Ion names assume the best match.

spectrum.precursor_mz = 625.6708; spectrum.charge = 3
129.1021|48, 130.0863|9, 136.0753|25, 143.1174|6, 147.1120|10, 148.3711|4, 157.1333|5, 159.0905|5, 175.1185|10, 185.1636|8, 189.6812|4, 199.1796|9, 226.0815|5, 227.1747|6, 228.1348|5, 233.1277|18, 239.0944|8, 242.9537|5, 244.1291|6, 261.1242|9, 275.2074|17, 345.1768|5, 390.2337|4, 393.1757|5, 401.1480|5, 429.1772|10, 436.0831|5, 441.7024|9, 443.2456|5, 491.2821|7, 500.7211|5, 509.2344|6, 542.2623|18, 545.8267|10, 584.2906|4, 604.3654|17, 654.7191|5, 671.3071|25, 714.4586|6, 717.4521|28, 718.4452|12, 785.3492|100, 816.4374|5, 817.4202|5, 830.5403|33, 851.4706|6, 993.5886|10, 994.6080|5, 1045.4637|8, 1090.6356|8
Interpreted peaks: y1-H2O at 129.1021, y1-NH3 at 130.0863, Imm-Y at 136.0753, y1 at 147.1120, int IL-CO at 199.1796, int IL at 227.1747, int PY-CO at 233.1277, int DK at 244.1291, int PY at 261.1242, y2 at 275.2074, int TDK at 345.1768, y3 at 390.2337, b4 at 429.1772, int LITD at 443.2456, y4 at 491.2821, b5 at 542.2623, y9 2+ at 545.8267, y5 at 604.3654, b6 at 671.3071, y6 at 717.4521, b7 at 785.3492, y7 at 830.5403, y8 at 993.5886, b9 at 1045.4637, y9 at 1090.6356
Likeliest peptide: M(ox)E(-h2o)AVLENPYILITDKK 80%; else M(ox)EAVLE(-h2o)NPYILITDKK 5%
Localization is not certain.
Source protein: Chaperonin GroEL (groEL, A0ABM5LTA9) | Taxon: Bacillus atrophaeus

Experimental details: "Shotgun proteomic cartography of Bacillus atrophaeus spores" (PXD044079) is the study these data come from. Sample organism: Bacillus atrophaeus ATCC 9372. Experimental condition: strain: ATCC 9372; material: spores; extract: SDS-PAGE single band, trypsin digest. Protease for the digest: trypsin. Acquisition instrument: Q Exactive HF.